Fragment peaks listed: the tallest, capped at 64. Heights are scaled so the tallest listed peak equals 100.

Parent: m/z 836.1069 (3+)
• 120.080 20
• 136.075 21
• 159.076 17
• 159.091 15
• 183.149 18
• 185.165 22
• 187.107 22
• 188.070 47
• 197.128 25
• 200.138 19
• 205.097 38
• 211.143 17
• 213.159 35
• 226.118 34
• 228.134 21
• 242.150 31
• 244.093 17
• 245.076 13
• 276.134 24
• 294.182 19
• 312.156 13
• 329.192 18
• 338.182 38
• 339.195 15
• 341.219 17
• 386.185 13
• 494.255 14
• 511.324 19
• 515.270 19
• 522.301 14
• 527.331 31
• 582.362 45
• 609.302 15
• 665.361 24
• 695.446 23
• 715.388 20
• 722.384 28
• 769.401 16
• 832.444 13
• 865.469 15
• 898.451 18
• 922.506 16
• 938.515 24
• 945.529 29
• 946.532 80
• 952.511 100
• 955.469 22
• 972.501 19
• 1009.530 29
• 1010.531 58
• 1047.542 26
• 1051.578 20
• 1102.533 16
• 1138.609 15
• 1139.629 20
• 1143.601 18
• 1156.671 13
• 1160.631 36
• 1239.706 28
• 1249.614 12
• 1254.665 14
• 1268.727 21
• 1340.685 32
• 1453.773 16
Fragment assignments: 136.075 imm(Y) | 242.150 b2+ | 338.182 y2+ | 341.219 b3+ | 665.361 y5+ | 769.401 b7+ | 865.469 y7+ | 952.511 y8+ | 955.469 b8+ | 1051.578 y9+ | 1138.609 y10+ | 1254.665 b11+
Peptide call: QLVDEIAE(+57.02)VLSNSVSTVIVDYR
Probability correct: 0.40
Other candidates: QLVD(+57.02)EIAEVLSNSVSTVIVDYR 0.15; QLVDE(+57.02)IAEVLSNSVSTVIVDYR 0.15
Same sequence; the site is what is uncertain.
Measured neutral mass: 2505.299 Da

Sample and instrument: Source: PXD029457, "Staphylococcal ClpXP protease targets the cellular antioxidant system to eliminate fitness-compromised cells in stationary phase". Species: Staphylococcus aureus. The proteins had been digested by trypsin. Run on Orbitrap Fusion Lumos.